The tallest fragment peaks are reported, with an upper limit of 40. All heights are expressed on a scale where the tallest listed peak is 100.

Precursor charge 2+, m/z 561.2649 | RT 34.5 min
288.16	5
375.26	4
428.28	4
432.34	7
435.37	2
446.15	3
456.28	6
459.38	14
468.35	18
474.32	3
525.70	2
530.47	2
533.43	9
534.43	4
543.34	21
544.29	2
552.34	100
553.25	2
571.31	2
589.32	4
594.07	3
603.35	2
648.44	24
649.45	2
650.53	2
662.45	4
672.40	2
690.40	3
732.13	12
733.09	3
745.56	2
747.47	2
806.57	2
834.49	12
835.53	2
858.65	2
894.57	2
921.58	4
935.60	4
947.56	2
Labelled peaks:
375.26 y3
432.34 y4
533.43 y5
648.44 y6
834.49 y7
935.60 y8
468.35 y8 2+
474.32 b4
589.32 b5
690.40 b6
747.47 b7
947.56 b9
459.38 y8-H2O 2+
456.28 b4-H2O
571.31 b5-H2O
672.40 b6-H2O
662.45 a6
552.34 precursor-H2O 2+
534.43 y5 isotope
649.45 y6 isotope
835.53 y7 isotope
Matches: {"ADTWDTGSLR": 0.99}
Bonds covered: 7 of 9 | Neutral mass: 1120.515 Da

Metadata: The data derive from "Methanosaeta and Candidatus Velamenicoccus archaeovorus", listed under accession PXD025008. Recorded for this sample: run type: fraction series; organism: Methanosaeta and Candidatus Velamenicoccus archaeovorus (enrichment culture); material: cells; medium: methanogenic medium with limonene as carbon source; fraction: gel slice 10. The protease used was trypsin. Run on LTQ Orbitrap Velos, fragmented with CID. Fragment masses are of low resolution, good to about 0.5 m/z.